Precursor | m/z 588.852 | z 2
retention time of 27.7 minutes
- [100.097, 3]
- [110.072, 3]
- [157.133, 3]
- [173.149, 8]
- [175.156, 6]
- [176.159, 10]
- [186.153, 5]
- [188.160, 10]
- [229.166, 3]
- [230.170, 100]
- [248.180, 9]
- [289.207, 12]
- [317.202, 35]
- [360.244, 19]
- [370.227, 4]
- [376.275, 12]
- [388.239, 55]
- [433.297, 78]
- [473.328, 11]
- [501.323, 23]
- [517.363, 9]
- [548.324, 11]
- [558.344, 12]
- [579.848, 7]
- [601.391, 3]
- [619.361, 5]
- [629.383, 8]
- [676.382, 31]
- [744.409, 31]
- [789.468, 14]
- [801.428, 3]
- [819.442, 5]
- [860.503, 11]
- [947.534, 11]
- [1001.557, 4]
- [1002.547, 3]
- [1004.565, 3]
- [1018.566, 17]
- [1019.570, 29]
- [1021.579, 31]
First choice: (+229.16)-SAIGADGK(+229.16)
ID confidence: 99%
Modified residues: a TMT 6/10/11-plex tag on the N-terminus and a TMT 6/10/11-plex tag on K8 | Chemical formula: C45[13C]8H91N11[15N]2O16 | Calculated monoisotopic mass: 1175.6916 Da | Source protein: Eukaryotic translation elongation factor 2 (EEF2, A0A669D405) | Protein positions: 276-283 | Residues the ladder does not order: none
Peak identities: 230.170 -> tag ion, 289.207 -> a(1), 317.202 -> b(1), 360.244 -> a(2), 370.227 -> b(2)-H2O, 376.275 -> y(1), 388.239 -> b(2), 433.297 -> y(2), 473.328 -> a(3), 501.323 -> b(3), 548.324 -> y(3), 558.344 -> b(4), 579.848 -> prec-H2O 2+, 601.391 -> a(5), 619.361 -> y(4), 629.383 -> b(5), 676.382 -> y(5), 744.409 -> b(6), 789.468 -> y(6), 801.428 -> b(7), 860.503 -> y(7)

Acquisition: The analysed material came from Oreochromis niloticus niloticus. Sample conditions: fraction: 10. Cleavage enzyme: trypsin. Acquired on Q Exactive with HCD.